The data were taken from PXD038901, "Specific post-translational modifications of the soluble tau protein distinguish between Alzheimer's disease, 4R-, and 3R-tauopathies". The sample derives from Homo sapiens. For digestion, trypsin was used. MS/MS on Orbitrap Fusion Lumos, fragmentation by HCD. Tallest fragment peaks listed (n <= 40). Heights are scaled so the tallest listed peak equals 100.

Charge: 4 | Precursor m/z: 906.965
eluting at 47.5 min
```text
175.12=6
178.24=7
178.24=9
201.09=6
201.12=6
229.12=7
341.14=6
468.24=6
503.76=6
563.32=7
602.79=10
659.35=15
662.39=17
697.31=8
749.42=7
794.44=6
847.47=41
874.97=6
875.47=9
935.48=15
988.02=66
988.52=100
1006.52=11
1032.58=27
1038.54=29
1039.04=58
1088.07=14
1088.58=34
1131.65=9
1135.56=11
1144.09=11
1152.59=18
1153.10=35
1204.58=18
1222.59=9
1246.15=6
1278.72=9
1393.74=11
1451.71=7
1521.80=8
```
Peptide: SAYKIVSGEAESVEVTPENLQDFVGKPVFTVER
Confidence: firm, 99%
PTMs: none
Calculated monoisotopic mass: 3623.8359 Da
Bond coverage: 19 of 32
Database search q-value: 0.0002
Source protein: Lon protease homolog, mitochondrial (LONP1, P36776)
Location: 723-755
Order taken from the database: S1-I5, G8-E9, P17-E18, N19-L20, G25-K26, P27-E32
Fragment matches: y1 175.12; y7 847.47; y9 1032.58; y10 1131.65; y11 1278.72; y12 1393.74; y13 1521.80; y15 2+ 874.97; y17 2+ 988.02; y18 2+ 1038.54; y19 2+ 1088.07; y20 2+ 1152.59; b5 563.32; b6 662.39; b7 749.42; b9 935.48; b9 2+ 468.24; b10 1006.52; b10 2+ 503.76; b11 1135.56; b12 1222.59; y20-NH3 2+ 1144.09; b10-H2O 988.52; b12-H2O 1204.58; b12-H2O 2+ 602.79; int EA 201.09; int VT 201.12; int VE 229.12; int PEN 341.14; int PENLQD 697.31; y15 2+ iso1 875.47; y18 2+ iso1 1039.04; y19 2+ iso1 1088.58; y20 2+ iso1 1153.10